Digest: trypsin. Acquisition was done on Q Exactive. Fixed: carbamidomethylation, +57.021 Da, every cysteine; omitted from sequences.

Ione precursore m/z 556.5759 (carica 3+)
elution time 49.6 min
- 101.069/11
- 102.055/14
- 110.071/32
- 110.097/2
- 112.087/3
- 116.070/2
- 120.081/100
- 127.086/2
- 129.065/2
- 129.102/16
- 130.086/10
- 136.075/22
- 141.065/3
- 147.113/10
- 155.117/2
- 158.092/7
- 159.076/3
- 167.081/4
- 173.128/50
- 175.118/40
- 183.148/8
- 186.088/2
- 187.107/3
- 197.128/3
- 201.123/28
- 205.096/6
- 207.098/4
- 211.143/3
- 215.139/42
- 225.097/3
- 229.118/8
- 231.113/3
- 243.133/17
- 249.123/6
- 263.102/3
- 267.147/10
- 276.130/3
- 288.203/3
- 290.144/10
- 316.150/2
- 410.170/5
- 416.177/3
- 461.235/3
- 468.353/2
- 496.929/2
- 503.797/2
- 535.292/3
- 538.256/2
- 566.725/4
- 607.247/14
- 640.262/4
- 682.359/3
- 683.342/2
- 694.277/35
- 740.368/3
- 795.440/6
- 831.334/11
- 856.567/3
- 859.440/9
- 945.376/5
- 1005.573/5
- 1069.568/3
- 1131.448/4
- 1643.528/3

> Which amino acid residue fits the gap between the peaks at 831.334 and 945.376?
A gap of 114.042 fits asparagine (N), residue mass 114.043.

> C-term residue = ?
Arginine (R)

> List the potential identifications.
LEFFDANHSGMEDR, probability 99%

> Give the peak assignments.
175.118 [y1]; 290.144 [y2]; 607.247 [y5]; 694.277 [y6]; 831.334 [y7]; 416.177 [y7++]; 945.376 [y8]; 1131.448 [y10]; 243.133 [b2]; 158.092 [y1-NH3]; 215.139 [a2]; 186.088 [internal-AN]; 225.097 [internal-HS]; 263.102 [internal-FD]; 410.170 [internal-FFD]; 102.055 [imm. E]; 110.071 [imm. H]; 112.087 [imm. R-NH3]; 120.081 [imm. F]

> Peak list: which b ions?
b2.

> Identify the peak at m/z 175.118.
Peak at m/z 175.118, assigned y1: the last residue (R), charge 1+.

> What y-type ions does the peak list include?
y1, y2, y5, y6, y7, y8 and y10.

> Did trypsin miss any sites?
The peptide contains none.